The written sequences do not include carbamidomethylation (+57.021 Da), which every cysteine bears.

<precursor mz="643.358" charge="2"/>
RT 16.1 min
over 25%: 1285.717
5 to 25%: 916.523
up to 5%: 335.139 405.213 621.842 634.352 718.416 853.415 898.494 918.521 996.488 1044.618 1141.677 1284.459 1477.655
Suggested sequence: SGPKPTPVTVFR
Estimated probability: 90%
Modifications: none
Calculated mass: 1284.7190 Da
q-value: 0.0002
From protein: Mitochondrial 2-oxoglutarate/malate carrier protein (PDIGIT_LOCUS5249, A0A9W4UAR2)
Species: Periconia digitata
Order taken from the database: S1-G2, P5-T6, P7-R12
Ion assignments:
ion	m/z
precursor-H2O++	634.352
y6	718.416
y8	916.523
y9	1044.618
y10	1141.677

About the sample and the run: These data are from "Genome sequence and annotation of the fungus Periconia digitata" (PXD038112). Sample species: Periconia digitata. Conditions of this sample: strain: Y3 (CNCM I-4278); material: mycelium. The proteins underwent trypsin digestion. Instrument of acquisition: timsTOF Pro.